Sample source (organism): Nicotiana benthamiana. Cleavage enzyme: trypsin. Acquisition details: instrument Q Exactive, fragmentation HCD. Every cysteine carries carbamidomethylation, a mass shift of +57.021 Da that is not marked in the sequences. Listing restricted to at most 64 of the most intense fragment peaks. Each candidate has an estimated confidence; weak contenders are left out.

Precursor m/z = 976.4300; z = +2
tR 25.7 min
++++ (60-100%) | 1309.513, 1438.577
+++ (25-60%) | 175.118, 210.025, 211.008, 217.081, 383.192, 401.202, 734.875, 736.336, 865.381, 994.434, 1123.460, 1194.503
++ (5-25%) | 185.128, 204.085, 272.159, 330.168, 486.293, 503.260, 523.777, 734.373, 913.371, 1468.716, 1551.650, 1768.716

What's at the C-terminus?
K (lysine).

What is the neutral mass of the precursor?
Take the m/z, subtract 1.00728, multiply what remains by 2, and you get 1950.845 Da.

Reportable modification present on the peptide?
Modifications to report: none.

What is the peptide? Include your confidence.
#1 LASEIEDAEEETTEEEK, confident

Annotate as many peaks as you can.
{"736.336": "y6", "865.381": "y7", "994.434": "y8", "1123.460": "y9", "1194.503": "y10", "1309.513": "y11", "1438.577": "y12", "1551.650": "y13", "185.128": "b2", "272.159": "b3", "401.202": "b4", "383.192": "b4-H2O", "217.081": "int SE", "330.168": "int SEI"}